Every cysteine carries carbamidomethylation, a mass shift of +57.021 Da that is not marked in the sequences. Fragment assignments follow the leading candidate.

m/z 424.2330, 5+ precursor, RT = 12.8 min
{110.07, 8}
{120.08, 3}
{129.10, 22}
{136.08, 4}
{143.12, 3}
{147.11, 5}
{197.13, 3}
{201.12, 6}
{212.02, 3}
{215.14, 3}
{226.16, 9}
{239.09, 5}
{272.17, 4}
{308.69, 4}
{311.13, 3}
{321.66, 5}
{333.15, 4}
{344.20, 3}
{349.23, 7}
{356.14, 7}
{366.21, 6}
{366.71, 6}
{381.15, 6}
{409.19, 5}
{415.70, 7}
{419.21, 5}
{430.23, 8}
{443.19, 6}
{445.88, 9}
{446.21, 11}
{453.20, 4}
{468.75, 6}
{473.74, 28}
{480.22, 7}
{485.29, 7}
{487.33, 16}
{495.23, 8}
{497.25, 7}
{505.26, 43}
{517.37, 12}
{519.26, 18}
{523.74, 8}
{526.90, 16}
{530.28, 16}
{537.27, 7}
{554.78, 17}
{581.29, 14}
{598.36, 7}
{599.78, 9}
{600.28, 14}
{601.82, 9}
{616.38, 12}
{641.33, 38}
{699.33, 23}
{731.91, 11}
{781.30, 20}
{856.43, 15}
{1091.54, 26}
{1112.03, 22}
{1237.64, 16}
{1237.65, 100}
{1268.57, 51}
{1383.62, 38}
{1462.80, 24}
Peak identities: immonium H (110.07); y1-H2O (129.10); y1 (147.11); int PEE (356.14); y3-NH3 (366.21); b4 (443.19); int PKPEE (581.29); y6 (641.33); y13^2 (731.91); y11 (1237.65); y13 (1462.80)
Candidate peptides:
1) NQAEIVPKPEEIKGSNHVK (probable, 90%)
PTMs: none; Calculated monoisotopic mass: 2116.1277 Da; Mass error: +0.4 ppm; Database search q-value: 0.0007; Protein's organism: Chlamydomonas reinhardtii; Observed mass: 2116.129 Da

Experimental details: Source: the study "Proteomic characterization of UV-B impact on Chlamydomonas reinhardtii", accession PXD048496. The sample originates from Chlamydomonas reinhardtii. The sample: material: cells, membrane-enriched pellet; treatment: UV-B; time: 16 h; medium: High Salt Medium. Digest: trypsin. Instrument | Q Exactive HF.